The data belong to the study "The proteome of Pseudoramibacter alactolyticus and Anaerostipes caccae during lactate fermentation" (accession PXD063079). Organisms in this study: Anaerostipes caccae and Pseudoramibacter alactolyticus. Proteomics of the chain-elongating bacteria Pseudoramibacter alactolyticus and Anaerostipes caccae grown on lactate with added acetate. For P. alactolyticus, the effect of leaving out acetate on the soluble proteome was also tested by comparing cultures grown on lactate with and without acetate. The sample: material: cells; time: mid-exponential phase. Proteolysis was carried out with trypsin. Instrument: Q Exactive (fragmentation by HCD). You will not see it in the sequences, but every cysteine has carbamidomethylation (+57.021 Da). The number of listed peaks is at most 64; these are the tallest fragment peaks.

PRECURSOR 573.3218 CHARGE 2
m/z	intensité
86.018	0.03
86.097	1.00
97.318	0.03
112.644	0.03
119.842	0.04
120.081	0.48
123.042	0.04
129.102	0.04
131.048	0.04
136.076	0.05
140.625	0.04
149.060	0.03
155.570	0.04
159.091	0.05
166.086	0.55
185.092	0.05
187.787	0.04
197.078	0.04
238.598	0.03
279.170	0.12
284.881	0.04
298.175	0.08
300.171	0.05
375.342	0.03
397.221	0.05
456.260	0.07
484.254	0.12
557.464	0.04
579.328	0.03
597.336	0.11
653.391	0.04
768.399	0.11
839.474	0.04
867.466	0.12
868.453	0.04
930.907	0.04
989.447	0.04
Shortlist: {"SPLWIGGGVIF": "99%"}
Molecular formula: C57H84N12O13; Share of listed intensity explained: 79%; Bonds covered: 7 of 10; From protein: Large ribosomal subunit protein uL4 (rplD, E6MHM5); Position in protein: 80-90; Protein's organism: Pseudoramibacter alactolyticus; Observed mass: 1144.629 Da; Cleavage: one end was not made by the enzyme
Identified fragments: [(86.10, "L/I immonium"), (120.08, "F immonium"), (159.09, "W immonium"), (166.09, "y1"), (185.09, "b2"), (279.17, "y2"), (298.18, "b3"), (300.17, "internal LW"), (397.22, "internal PLW"), (456.26, "a4"), (484.25, "b4"), (579.33, "b5-H2O"), (597.34, "b5"), (768.40, "b8"), (839.47, "a9"), (867.47, "b9")]